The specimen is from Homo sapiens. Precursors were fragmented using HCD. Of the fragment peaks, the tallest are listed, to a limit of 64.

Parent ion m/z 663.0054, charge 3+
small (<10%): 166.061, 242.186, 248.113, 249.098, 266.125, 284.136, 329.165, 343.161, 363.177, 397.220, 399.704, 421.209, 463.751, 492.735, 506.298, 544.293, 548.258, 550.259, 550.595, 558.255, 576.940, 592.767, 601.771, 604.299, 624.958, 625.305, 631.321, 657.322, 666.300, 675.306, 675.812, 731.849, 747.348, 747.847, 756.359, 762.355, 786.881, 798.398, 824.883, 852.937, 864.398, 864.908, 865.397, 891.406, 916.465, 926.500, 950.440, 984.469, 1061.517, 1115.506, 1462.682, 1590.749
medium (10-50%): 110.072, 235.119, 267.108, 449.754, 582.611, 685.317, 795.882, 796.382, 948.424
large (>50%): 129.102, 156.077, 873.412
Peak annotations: 156.077 (y1 +H); 284.136 (y2 +Q); 397.220 (y3 +L); 544.293 (y4 +F); 631.321 (y5 +S); 762.355 (y6 +M); 891.406 (y7 +E); 948.424 (y8 +G); 1061.517 (y9 +I); 756.359 (y13^2); 824.883 (y14^2 +H); 550.259 (y14^3); 873.412 (y15^2 +P); 582.611 (y15^3); 625.305 (y16^3 +K); 242.186 (b2 +IK); 926.500 (b8); 463.751 (b8^2); 916.465 (b16^2); 266.125 (y2-18); 267.108 (y2-17); 747.348 (y13-18^2); 747.847 (y13-17^2); 864.398 (y15-18^2); 864.908 (y15-17^2); 786.881 (b14-18^2); 657.322 (parent-17^3); 235.119 (internal PH); 363.177 (internal PHQ); 548.258 (internal PHQGQ); 685.317 (internal PHQGQH); 110.072 (imm(H)); 550.595 (y14^3 iso1)
Candidates, best first:
#1 IKPHQGQHIGEMSFLQH (secure)
Mods: none; Formula: C88H135N27O24S; Monoisotopic mass: 1985.9894 Da; Mass error: +2.5 ppm; Share of listed intensity explained: 58%; Backbone bonds with an ion: 13 of 16; Stretches of unproven order: Q5-H8